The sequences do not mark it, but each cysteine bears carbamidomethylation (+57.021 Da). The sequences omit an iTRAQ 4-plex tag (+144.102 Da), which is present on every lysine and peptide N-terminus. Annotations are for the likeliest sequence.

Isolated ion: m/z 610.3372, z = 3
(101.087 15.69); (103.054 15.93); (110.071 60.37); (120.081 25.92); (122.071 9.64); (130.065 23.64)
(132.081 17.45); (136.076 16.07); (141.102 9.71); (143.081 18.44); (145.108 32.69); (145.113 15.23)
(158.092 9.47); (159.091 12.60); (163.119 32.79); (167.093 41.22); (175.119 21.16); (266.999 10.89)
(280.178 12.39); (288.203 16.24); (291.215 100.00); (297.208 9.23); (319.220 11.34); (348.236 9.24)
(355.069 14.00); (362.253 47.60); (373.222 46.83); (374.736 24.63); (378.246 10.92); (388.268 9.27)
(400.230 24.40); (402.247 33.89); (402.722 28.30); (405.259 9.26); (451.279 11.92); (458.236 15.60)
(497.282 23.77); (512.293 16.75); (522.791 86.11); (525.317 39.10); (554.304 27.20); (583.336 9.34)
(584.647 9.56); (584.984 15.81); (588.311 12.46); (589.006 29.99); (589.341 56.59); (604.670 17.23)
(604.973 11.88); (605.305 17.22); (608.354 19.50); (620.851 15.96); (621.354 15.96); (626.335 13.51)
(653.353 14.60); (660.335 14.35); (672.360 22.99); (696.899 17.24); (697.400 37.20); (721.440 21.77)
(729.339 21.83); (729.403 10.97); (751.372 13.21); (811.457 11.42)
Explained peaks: 291.215 y1; 362.253 y2; 525.317 y3; 373.222 b2; 522.791 b6^2; 608.354 y4-CH4SO; 721.440 y5-CH4SO; 589.006 prec-CH4SO^3; 604.670 prec-NH3^3; 672.360 internal DHKF; 110.071 immonium H; 120.081 immonium F; 136.076 immonium Y; 589.341 prec-CH4SO^3+i
Peptide call: LDHKFDLM[Oxidation]YAK, very high, 99%
Calculated mass: 1827.9919 Da; Precursor error: -1.1 ppm; Intensity explained: 41%; Backbone bonds with an ion: 5 of 10; Measured neutral mass: 1827.990 Da

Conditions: Organism: Homo sapiens. Sample conditions: material: brain vessel tissue; groups in itraq mix: control and three intracranial aneurysm subgroups (pooled). The digestion used trypsin. Tandem mass spectra were obtained on LTQ Orbitrap by means of HCD fragmentation.